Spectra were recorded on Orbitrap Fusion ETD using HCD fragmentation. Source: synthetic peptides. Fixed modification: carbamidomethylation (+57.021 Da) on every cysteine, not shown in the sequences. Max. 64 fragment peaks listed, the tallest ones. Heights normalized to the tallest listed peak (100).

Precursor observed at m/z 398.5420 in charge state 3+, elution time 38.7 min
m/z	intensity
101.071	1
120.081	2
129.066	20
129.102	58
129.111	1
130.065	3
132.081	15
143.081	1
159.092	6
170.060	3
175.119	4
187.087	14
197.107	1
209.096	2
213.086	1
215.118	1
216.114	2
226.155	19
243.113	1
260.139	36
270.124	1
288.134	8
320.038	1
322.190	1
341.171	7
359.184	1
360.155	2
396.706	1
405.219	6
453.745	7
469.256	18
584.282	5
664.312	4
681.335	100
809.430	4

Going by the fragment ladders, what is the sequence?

The precursor ion (m/z 398.5420, charge 3+) has a neutral mass of 1192.604 Da.

The y ladder begins at 19.018 (water plus a proton) and is read from the C-terminus:
y1 175.119: +156.101 = R
y2 322.190: +147.071 = F
y3 469.256: +147.066 = F
y4 584.282: +115.026 = D
y5 681.335: +97.053 = P
y6 809.430: +128.095 = K
Intact peptide (MH+) less the final y ion: 384.18 = a gap of unknown composition

Result: [gap 384.18]KPDFFR, incomplete where a mass is shown.

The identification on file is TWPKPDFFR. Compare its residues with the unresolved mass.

Gap 384.18 -> TWP (384.180)
Total: 1192.603 Da calculated, 1192.604 Da from the precursor.

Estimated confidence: 0.98
Fragment matches:
ion	m/z
F immonium	120.081
R immonium	129.111
W immonium	159.092
y1	175.119
PD internal	213.086
PK internal	226.155
a2	260.139
b2-H2O	270.124
b2	288.134
y2	322.190
y5^2	341.171
PDF internal	360.155
y6-NH3^2	396.706
y6^2	405.219
y7^2	453.745
y3	469.256
y4	584.282
y5-NH3	664.312
y5	681.335
y6	809.430